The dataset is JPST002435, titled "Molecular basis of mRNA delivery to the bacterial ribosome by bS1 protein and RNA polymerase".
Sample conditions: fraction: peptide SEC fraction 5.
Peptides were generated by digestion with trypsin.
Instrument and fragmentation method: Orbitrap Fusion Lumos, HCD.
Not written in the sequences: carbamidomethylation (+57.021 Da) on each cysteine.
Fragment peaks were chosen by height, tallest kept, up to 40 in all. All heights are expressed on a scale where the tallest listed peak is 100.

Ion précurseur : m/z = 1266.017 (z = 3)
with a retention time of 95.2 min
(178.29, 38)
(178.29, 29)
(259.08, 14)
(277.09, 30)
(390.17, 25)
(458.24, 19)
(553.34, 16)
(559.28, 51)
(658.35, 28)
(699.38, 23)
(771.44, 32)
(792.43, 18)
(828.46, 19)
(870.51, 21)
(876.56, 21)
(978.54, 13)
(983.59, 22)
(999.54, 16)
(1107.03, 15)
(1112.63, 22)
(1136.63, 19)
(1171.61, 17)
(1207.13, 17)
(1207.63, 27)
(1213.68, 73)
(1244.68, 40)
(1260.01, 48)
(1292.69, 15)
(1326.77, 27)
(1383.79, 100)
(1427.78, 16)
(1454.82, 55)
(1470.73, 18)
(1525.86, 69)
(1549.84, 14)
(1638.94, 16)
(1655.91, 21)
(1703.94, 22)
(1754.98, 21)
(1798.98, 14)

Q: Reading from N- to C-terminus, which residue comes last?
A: It is lysine (K).

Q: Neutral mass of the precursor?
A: Applying (m/z − 1.00728) × 3 yields 3795.029 Da.

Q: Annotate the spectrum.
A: 458.24 is y4, 559.28 is y5, 658.35 is y6, 771.44 is y7, 870.51 is y8, 983.59 is y9, 1112.63 is y10, 1213.68 is y11, 1326.77 is y12, 1383.79 is y13, 1454.82 is y14, 1525.86 is y15, 1638.94 is y16, 1798.98 is y17, 1427.78 is y26(2+), 1703.94 is y31(2+), 277.09 is b2, 390.17 is b3, 699.38 is b6, 1655.91 is b14, 828.46 is b14(2+), 1754.98 is b15, 999.54 is b17(2+), 1171.61 is b20(2+), 1207.13 is b21(2+), 259.08 is b2-H2O, 1244.68 is parent-CH4SO(3+), 1260.01 is parent-H2O(3+), 553.34 is PLVDK internal, 1207.63 is b21(2+) isotope

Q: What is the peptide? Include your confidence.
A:
1. EM(ox)LPLVDKPLIQYVVNECIAAGITEIVLVTHSSK: 99%

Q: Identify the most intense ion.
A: m/z 1383.79 is assigned as y13, that is, the last 13 residues (GITEIVLVTHSSK), charge 1+.